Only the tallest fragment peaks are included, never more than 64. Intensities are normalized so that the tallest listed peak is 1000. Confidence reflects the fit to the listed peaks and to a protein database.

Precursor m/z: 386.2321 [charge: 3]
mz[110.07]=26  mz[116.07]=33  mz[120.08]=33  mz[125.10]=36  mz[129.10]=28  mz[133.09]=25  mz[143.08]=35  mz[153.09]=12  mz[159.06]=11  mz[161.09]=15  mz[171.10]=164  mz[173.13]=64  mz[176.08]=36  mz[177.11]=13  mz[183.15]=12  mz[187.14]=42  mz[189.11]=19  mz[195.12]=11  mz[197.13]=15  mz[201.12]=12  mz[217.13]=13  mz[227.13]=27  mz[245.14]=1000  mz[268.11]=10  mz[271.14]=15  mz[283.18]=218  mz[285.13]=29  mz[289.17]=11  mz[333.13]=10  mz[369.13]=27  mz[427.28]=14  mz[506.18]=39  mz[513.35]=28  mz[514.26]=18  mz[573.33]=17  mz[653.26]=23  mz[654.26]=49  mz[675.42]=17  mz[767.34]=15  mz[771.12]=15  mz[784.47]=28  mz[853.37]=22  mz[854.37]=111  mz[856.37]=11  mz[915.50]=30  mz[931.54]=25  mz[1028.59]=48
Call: KPFGDVPRKL [90%]
Molecular formula: C54H89N15O13; Intensity explained: 7%; Bond coverage: 4 of 9; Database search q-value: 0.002; Order taken from the database: G4-V6, P7-L10
Explained peaks: 120.08 is imm(F), 513.35 is y4, 784.47 is y7, 931.54 is y8, 1028.59 is y9

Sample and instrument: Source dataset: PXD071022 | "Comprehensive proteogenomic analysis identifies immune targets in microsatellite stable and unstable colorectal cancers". The sample was taken from Homo sapiens. No enzymatic digestion preceded the measurement of these peptides. Mass spectrometer: Orbitrap Ascend.